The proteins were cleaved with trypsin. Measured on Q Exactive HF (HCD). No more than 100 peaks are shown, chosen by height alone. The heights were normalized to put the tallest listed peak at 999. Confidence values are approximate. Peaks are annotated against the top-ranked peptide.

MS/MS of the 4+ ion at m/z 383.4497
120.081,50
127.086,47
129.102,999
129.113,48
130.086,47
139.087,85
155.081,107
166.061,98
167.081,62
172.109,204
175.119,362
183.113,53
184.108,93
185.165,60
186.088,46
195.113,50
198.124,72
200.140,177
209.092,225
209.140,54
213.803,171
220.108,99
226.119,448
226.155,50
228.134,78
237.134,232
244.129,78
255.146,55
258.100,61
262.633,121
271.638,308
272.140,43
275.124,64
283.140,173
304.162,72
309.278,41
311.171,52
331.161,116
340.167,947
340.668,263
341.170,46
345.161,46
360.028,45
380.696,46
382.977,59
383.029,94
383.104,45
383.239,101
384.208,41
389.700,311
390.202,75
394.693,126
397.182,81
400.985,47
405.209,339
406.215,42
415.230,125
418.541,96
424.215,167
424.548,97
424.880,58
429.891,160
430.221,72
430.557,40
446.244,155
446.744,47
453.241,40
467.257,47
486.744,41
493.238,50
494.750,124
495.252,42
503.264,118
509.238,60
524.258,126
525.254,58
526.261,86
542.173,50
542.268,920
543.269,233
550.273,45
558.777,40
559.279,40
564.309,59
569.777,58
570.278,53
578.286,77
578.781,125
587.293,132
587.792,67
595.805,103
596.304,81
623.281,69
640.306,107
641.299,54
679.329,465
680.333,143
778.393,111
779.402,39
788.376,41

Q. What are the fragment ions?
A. y_1 at 175.119, y_2 at 304.162, y_3 at 405.209, y_4 at 542.268, y_4^2 at 271.638, y_5 at 679.329, y_5^2 at 340.167, y_6 at 778.393, y_6^2 at 389.700, y_7^2 at 446.244, y_8^2 at 503.264, y_10^2 at 595.805, y_11^3 at 429.891, b_2 at 244.129, b_5 at 526.261, b_6 at 640.306, y_4-18 at 524.258, y_4-18^2 at 262.633, y_5-18^2 at 331.161, y_6-18^2 at 380.696, y_8-17^2 at 494.750, y_9-17^2 at 558.777, y_10-17^2 at 587.293, b_2-18 at 226.119, b_5-17 at 509.238, b_6-17 at 623.281, b_9-17^2 at 486.744, int PG-28 at 127.086, int PG at 155.081, int GQ at 186.088, int NL-28 at 200.140, int VH-28 at 209.140, int KP at 226.155, int NL at 228.134, int VH at 237.134, int HH at 275.124, int PGQ at 283.140, int PGQN at 397.182, Imm-R at 129.113, y_4^2 13C at 272.140, y_5^2 13C at 340.668, y_5^2 13C2 at 341.170, y_6^2 13C at 390.202, y_3 13C at 406.215, y_7^2 13C at 446.744, y_8-17^2 13C at 495.252, y_4 13C at 543.269, y_9-17^2 13C at 559.279, y_10-17^2 13C at 587.792, y_10^2 13C at 596.304, y_5 13C at 680.333, y_6 13C at 779.402

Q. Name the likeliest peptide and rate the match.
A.
1. DKPGQNLVHHTER (confident, 98%)

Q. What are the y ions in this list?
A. y1, y2, y3, y4, y5, y6, y7, y8, y10 and y11.

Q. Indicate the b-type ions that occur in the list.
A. b2, b5 and b6.

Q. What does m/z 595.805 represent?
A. The ion observed at m/z 595.805 is y_10^2. It represents the last 10 residues (GQNLVHHTER), charge 2+.

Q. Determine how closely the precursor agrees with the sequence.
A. The expected m/z is 383.4497, making the error -0.1 ppm.